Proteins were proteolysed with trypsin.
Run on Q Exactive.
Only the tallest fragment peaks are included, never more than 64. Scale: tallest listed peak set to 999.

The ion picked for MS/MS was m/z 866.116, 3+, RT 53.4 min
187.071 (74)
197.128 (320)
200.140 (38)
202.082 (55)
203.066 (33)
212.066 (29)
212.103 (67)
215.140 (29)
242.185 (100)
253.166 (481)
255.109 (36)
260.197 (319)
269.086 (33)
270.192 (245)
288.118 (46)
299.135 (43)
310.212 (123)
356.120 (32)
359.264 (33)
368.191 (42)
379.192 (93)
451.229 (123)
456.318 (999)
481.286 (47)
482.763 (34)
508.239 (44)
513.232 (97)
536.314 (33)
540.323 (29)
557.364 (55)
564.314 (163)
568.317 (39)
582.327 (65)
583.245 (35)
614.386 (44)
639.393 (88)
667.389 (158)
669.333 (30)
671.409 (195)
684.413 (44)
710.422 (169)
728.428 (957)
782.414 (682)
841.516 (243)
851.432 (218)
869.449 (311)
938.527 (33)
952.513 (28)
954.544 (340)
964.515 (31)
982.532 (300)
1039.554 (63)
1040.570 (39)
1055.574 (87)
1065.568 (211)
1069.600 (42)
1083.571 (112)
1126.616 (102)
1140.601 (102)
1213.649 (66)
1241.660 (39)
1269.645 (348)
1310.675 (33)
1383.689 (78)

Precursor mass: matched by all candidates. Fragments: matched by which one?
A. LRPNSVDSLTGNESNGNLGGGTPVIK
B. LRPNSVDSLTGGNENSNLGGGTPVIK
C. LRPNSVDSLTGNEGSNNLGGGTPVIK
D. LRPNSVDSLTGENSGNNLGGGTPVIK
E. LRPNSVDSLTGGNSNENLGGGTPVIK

D
Matches among the b and y ions: 20 for A, 17 for B, 20 for C, 22 for D and 17 for E.

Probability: 0.99
Interpreted peaks:
260.197 → y2
359.264 → y3
456.318 → y4
557.364 → y5
614.386 → y6
671.409 → y7
728.428 → y8
841.516 → y9
1069.600 → y11
1126.616 → y12
1213.649 → y13
270.192 → b2
481.286 → b4
568.317 → b5
667.389 → b6
782.414 → b7
869.449 → b8
982.532 → b9
1083.571 → b10
1140.601 → b11
1269.645 → b12
1383.689 → b13
242.185 → y2-H2O
710.422 → y8-H2O
938.527 → y10-NH3
1310.675 → y14-NH3
253.166 → b2-NH3
851.432 → b8-H2O
964.515 → b9-H2O
482.763 → b9-H2O^2
1065.568 → b10-H2O
540.323 → a5
639.393 → a6
187.071 → internal-GE
197.128 → internal-PV
202.082 → internal-NS
203.066 → internal-DS
212.103 → internal-PN
215.140 → internal-LT
288.118 → internal-TGE
299.135 → internal-PNS
310.212 → internal-PVI
513.232 → internal-PNSVD